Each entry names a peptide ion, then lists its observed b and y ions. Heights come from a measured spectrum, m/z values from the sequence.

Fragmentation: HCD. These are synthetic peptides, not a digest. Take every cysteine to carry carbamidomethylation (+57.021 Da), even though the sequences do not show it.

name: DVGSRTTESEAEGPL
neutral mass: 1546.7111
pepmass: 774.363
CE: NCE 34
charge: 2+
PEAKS
(132.102, 10) "y1"
(215.103, 40) "b2"
(229.155, 1000) "y2"
(286.176, 340) "y3"
(415.219, 20) "y4"
(486.256, 10) "y5"
(515.257, 30) "b5"
(531.739, 10) "b10²⁺"
(616.305, 10) "b6"
(717.353, 30) "b7"
(846.395, 90) "b8"
(933.427, 30) "b9"
(1062.470, 200) "b10"
(1133.507, 110) "b11"
(1262.550, 200) "b12"
(1319.571, 180) "b13"
(1333.623, 10) "y13"

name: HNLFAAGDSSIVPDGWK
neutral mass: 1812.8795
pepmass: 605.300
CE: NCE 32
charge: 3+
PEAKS
(147.113, 140) "y1"
(252.109, 120) "b2"
(292.153, 30) "b5²⁺"
(301.650, 100) "y5²⁺"
(327.672, 100) "b6²⁺"
(333.192, 60) "y2"
(351.184, 40) "y6²⁺"
(356.182, 40) "b7²⁺"
(365.193, 100) "b3"
(390.214, 240) "y3"
(413.696, 20) "b8²⁺"
(505.241, 90) "y4"
(512.262, 150) "b4"
(583.299, 440) "b5"
(602.293, 1000) "y5"
(654.336, 220) "b6"
(655.330, 70) "b13²⁺"
(701.362, 550) "y6"
(711.357, 70) "b7"
(814.446, 200) "y7"
(826.384, 200) "b8"
(901.478, 120) "y8"
(913.416, 40) "b9"
(988.510, 70) "y9"
(1000.448, 150) "b10"
(1113.532, 50) "b11"

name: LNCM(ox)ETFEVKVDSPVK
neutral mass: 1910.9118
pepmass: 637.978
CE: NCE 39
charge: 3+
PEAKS
(147.113, 990) "y1"
(228.134, 370) "b2"
(246.181, 200) "y2"
(343.234, 650) "y3"
(386.732, 100) "y7²⁺"
(388.165, 140) "b3"
(430.266, 1000) "y4"
(436.266, 40) "y8²⁺"
(500.787, 40) "y9²⁺"
(535.200, 50) "b4"
(545.293, 510) "y5"
(574.322, 120) "y10²⁺"
(624.845, 110) "y11²⁺"
(644.361, 760) "y6"
(689.367, 50) "y12²⁺"
(772.456, 650) "y7"
(871.525, 470) "y8"
(1000.567, 320) "y9"
(1147.636, 300) "y10"
(1248.683, 160) "y11"
(1377.726, 140) "y12"

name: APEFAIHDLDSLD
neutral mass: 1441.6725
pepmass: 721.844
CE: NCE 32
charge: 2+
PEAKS
(134.045, 300) "y1"
(169.097, 970) "b2"
(247.129, 850) "y2"
(298.140, 1000) "b3"
(334.161, 130) "y3"
(441.211, 480) "b8²⁺"
(445.208, 540) "b4"
(497.753, 100) "b9²⁺"
(516.245, 460) "b5"
(555.267, 900) "b10²⁺"
(598.783, 460) "b11²⁺"
(629.329, 310) "b6"
(686.325, 150) "y12²⁺"
(766.388, 400) "b7"
(814.358, 480) "y7"
(881.415, 690) "b8"
(994.499, 350) "b9"
(998.479, 220) "y9"
(1109.526, 590) "b10"
(1145.547, 340) "y10"
(1196.558, 970) "b11"
(1274.590, 220) "y11"

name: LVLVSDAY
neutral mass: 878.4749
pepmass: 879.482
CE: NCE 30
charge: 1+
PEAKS
(182.081, 50) "y1"
(213.160, 1000) "b2"
(253.118, 80) "y2"
(326.244, 910) "b3"
(368.145, 20) "y3"
(425.312, 110) "b4"
(455.177, 40) "y4"
(554.246, 30) "y5"
(627.371, 30) "b6"
(667.330, 20) "y6"
(698.408, 20) "b7"

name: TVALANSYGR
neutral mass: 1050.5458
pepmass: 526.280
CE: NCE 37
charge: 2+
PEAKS
(175.119, 150) "y1"
(201.123, 1000) "b2"
(232.140, 70) "y2"
(272.160, 480) "b3"
(385.245, 20) "b4"
(395.204, 90) "y3"
(482.236, 130) "y4"
(596.279, 290) "y5"
(667.316, 630) "y6"
(780.400, 320) "y7"
(851.437, 980) "y8"
(950.505, 10) "y9"

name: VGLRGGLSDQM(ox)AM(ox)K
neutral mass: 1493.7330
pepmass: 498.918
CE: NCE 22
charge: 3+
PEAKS
(147.113, 150) "y1"
(157.097, 70) "b2"
(256.614, 20) "y4²⁺"
(294.148, 60) "y2"
(320.643, 120) "y5²⁺"
(327.208, 70) "b7²⁺"
(365.185, 170) "y3"
(370.724, 110) "b8²⁺"
(378.157, 180) "y6²⁺"
(421.673, 320) "y7²⁺"
(426.282, 20) "b4"
(428.238, 310) "b9²⁺"
(492.267, 230) "b10²⁺"
(512.221, 270) "y4"
(540.325, 60) "b6"
(565.785, 150) "b11²⁺"
(601.303, 100) "b12²⁺"
(613.287, 40) "y11²⁺"
(640.279, 210) "y5"
(653.409, 420) "b7"
(669.829, 240) "y12²⁺"
(674.821, 150) "b13²⁺"
(698.340, 1000) "y13²⁺"
(740.441, 130) "b8"
(755.306, 250) "y6"
(842.338, 170) "y7"
(855.468, 130) "b9"
(983.527, 20) "b10"